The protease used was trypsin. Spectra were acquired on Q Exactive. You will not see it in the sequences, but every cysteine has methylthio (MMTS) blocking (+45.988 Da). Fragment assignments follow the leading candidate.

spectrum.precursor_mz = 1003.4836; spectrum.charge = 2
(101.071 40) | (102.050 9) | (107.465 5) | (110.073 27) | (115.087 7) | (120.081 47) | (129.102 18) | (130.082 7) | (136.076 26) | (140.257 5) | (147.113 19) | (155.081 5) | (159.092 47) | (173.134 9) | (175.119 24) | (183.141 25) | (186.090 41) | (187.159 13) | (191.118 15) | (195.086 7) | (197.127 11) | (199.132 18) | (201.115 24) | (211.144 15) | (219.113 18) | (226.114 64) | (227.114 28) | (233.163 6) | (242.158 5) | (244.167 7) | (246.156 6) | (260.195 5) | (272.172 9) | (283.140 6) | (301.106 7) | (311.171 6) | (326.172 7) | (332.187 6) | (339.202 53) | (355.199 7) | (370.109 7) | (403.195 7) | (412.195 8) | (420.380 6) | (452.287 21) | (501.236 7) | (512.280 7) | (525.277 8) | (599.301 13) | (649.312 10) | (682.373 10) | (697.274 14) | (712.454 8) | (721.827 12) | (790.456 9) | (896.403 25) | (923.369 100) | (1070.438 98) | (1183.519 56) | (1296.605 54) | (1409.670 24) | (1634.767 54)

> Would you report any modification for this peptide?
No reportable modification.

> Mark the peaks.
imm. Q	101.071
imm. F	120.081
imm. W	159.092
y1	175.119
int(PQI)	339.202
int(QWP)	412.195
int(PQIL)	452.287
int(WPQI)	525.277
y6	697.274
y8	923.369
y9	1070.438
y10	1183.519
y11	1296.605

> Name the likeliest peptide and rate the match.
GQWPQILIFPEGTCTNR
Estimated confidence: 99%

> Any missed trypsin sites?
Zero.

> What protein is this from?
Lysophosphatidylcholine acyltransferase 2 (CAPNS2, A0A8V1A6T0), residues 189 to 205; number of other genes with the same peptide: 1.

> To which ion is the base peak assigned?
Assignment for m/z 923.369: y8, i.e. the last 8 residues (PEGTCTNR), charge 1+.